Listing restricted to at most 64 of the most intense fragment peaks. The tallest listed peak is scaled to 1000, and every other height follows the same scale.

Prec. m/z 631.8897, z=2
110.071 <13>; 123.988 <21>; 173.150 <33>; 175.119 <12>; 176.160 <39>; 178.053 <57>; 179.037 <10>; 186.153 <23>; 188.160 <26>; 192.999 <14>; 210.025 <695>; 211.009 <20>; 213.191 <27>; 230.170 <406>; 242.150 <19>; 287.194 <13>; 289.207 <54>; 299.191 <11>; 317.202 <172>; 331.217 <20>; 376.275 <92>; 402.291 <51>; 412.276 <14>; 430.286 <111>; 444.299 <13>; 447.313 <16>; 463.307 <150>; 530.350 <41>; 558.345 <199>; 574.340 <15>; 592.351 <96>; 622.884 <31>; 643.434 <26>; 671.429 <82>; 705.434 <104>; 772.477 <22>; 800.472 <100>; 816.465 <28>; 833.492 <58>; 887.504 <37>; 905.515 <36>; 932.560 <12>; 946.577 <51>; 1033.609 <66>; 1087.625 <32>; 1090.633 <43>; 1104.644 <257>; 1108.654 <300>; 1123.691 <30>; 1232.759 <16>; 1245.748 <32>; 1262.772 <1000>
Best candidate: (+229.16)-SLQLESK(+229.16) [good, 85%] or (+229.16)-SIQLESK(+229.16) [speculative, 15%]
These differ only by I and L, which have the same mass.
PTMs: a TMT 6/10/11-plex tag on the N-terminus and a TMT 6/10/11-plex tag on K7
Calculated monoisotopic mass: 1261.7647 Da
Mass error: +0.1 ppm
Matched intensity: 61%
Cleavages seen: 6 of 6
Observed mass: 1261.765 Da
Ion assignments (top candidate):
1262.77,precursor
230.17,intact tag
558.35,b3
317.20,b1
463.31,y2
430.29,b2
705.43,y4
800.47,b5
592.35,y3
376.28,y1
671.43,b4
833.49,y5
289.21,a1
402.29,a2
946.58,y6
530.35,a3
887.50,b6
622.88,precursor-H2O²⁺
816.47,y5-NH3
643.43,a4
772.48,a5
574.34,y3-H2O
412.28,b2-H2O

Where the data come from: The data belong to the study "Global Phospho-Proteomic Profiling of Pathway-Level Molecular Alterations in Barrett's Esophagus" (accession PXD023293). The sample analysed here came from Homo sapiens. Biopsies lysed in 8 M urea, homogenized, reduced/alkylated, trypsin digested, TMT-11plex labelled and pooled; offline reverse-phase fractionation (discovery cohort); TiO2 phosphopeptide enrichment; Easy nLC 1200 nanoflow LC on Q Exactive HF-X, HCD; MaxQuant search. The digest was prepared with trypsin. Mass spectrometer: Q Exactive HF-X. These are deconvoluted peaks, so an ion of higher charge, the precursor included, can appear at its 1+ m/z.